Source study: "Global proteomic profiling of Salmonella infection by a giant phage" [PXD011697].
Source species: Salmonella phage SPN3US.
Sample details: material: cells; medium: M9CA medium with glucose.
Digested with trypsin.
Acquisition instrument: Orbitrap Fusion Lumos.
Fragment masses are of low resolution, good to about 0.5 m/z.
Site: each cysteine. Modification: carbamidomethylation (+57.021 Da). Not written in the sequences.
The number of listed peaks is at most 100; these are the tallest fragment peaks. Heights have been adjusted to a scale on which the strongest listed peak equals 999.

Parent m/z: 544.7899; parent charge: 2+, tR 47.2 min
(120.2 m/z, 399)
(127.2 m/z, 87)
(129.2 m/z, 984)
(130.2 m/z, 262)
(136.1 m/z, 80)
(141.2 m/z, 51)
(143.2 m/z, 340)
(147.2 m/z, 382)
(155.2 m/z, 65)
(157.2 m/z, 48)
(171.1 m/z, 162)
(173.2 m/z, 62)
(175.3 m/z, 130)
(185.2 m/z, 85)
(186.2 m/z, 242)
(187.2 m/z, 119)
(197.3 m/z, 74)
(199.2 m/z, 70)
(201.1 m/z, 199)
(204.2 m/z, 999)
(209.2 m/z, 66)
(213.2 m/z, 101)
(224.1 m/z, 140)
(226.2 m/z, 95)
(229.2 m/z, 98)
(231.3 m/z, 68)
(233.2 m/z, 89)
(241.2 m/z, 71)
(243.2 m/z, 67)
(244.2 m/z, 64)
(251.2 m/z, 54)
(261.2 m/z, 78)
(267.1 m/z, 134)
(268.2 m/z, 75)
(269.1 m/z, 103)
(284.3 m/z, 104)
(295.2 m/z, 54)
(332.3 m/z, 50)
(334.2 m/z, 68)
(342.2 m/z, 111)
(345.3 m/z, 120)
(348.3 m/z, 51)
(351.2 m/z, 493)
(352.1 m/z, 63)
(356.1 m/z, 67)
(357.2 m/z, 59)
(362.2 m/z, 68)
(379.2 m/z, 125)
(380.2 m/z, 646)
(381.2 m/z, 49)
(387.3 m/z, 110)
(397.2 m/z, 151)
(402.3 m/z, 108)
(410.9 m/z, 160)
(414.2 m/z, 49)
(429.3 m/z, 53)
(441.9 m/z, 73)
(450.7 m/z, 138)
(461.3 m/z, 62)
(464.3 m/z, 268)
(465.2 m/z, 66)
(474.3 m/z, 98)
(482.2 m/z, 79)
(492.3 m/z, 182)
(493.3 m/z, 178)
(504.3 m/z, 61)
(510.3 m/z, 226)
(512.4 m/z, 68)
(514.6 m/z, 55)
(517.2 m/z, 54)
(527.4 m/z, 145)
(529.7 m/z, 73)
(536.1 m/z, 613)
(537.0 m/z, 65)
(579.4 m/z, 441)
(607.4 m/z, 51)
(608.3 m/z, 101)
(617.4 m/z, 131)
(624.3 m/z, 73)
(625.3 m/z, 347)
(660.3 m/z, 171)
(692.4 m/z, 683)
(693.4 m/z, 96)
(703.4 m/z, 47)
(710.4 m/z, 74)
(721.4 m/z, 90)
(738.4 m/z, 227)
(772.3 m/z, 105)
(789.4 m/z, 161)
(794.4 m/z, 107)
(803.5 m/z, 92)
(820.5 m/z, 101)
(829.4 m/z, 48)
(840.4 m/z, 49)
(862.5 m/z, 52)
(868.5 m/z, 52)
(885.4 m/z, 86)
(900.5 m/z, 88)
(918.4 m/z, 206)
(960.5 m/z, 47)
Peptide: D(-h2o)GNKLDLFGK
Probability correct: 0.85
Could also be: none close
Elemental formula: C49H77N13O15 | Calculated mass: 1087.5662 Da | Residues the ladder does not order: D1-G2
Identified fragments:
immonium F	120.2
a2	127.2
y1-H2O	129.2
y1	147.2
b2	155.2
y2-H2O	186.2
y2	204.2
a3	241.2
b3-H2O	251.2
b3	269.1
y3-NH3	334.2
y3	351.2
y3 M+1	352.1
b4-H2O	379.2
b4-NH3	380.2
b4-NH3 M+1	381.2
b4	397.2
y7²⁺	410.9
y4	464.3
y4 M+1	465.2
b5-H2O	492.3
b5	510.3
precursor-H2O²⁺	536.1
y5	579.4
b6-H2O	607.4
b6-NH3	608.3
b6	625.3
y6	692.4
y6 M+1	693.4
a7	710.4
b7-NH3	721.4
b7	738.4
y7-NH3	803.5
y7	820.5
b8-NH3	868.5
b8	885.4